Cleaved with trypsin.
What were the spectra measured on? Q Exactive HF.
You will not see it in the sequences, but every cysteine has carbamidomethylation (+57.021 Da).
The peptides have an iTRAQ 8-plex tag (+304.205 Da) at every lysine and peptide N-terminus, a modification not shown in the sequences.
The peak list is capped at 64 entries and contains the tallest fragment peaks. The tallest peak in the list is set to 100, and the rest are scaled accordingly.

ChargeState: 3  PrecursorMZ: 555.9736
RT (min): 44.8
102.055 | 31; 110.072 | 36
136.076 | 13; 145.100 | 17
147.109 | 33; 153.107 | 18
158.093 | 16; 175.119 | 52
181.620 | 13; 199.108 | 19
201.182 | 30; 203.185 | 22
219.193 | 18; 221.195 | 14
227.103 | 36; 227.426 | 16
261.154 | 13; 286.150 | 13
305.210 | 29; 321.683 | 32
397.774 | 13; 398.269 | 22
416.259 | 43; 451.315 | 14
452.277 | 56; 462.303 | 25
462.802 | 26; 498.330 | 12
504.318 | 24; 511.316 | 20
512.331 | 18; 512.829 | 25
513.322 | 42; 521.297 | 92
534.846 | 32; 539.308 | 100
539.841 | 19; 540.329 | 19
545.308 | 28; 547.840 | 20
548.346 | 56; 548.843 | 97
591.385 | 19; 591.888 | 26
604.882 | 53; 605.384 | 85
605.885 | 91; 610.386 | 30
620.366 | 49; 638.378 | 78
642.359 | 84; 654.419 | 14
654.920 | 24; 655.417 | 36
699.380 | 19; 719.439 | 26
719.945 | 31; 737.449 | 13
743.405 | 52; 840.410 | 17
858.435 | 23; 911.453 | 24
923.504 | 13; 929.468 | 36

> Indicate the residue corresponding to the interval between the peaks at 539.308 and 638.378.
The spacing of 99.070 matches valine (V), whose residue mass is 99.068.

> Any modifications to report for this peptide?
None.

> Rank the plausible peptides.
FSVVADTPELQR
Estimated confidence: confident, 99%
Alternatives: none

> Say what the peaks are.
- immonium E, 102.055
- y(1)-NH3, 158.093
- y(1), 175.119
- int(TP), 199.108
- int(PE), 227.103
- y(2)-NH3, 286.150
- intact tag, 305.210
- y(5)^2, 321.683
- y(3), 416.259
- b(1), 452.277
- a(2), 511.316
- b(2)-H2O, 521.297
- b(2), 539.308
- y(4), 545.308
- a(3), 610.386
- b(3)-H2O, 620.366
- b(3), 638.378
- y(5), 642.359
- b(4)-H2O, 719.439
- b(4), 737.449
- y(6), 743.405
- y(7)-H2O, 840.410
- y(7), 858.435
- y(8)-H2O, 911.453
- b(6), 923.504
- y(8), 929.468

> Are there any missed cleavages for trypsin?
No missed cleavages.

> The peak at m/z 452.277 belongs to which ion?
Identity of m/z 452.277: b(1) - the first residue (F), charge 1+.

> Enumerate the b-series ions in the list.
b1, b2, b3, b4 and b6.

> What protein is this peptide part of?
LIM and SH3 domain protein 1 (A0A8C2S5D2), residues 98 to 109 (shared; other genes: 2).